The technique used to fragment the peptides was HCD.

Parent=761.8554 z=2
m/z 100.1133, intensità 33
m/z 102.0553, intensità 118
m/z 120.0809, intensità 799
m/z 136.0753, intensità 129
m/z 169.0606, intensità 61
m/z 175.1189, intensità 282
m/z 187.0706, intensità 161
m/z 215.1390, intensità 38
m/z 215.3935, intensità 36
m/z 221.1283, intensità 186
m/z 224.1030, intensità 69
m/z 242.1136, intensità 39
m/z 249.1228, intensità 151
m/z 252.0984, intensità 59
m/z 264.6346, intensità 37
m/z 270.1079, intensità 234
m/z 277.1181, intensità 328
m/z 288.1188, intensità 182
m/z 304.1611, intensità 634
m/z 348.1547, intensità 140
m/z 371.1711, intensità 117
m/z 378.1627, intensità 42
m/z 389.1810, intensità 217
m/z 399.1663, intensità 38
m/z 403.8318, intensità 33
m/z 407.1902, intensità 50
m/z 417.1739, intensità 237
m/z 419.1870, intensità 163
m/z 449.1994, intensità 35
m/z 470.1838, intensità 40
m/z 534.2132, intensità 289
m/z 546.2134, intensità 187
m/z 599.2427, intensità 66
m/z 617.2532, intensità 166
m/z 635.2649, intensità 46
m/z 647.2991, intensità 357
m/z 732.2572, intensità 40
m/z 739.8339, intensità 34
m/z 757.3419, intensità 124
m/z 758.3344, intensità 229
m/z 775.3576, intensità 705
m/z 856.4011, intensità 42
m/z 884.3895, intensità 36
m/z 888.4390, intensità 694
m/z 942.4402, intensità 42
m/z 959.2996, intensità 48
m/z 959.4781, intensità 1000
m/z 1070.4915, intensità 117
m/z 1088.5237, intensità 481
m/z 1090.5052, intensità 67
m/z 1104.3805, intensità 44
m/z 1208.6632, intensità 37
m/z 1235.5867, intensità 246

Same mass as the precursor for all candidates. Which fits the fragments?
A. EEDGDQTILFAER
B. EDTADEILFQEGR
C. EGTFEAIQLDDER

The answer is C. Ion matches (b and y): 2 for A, 1 for B and 13 for C.

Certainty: 0.99
Interpreted peaks:
mz,ion
175.1189,y1
304.1611,y2
419.1870,y3
534.2132,y4
647.2991,y5
775.3576,y6
888.4390,y7
959.4781,y8
1088.5237,y9
1235.5867,y10
187.0706,b2
288.1188,b3
635.2649,b6
757.3419,y6-H2O
758.3344,y6-NH3
169.0606,b2-H2O
270.1079,b3-H2O
417.1739,b4-H2O
546.2134,b5-H2O
617.2532,b6-H2O
102.0553,a1
221.1283,int TF-CO
249.1228,int TF
277.1181,int FE
348.1547,int FEA
378.1627,int TFE
449.1994,int TFEA
120.0809,imm F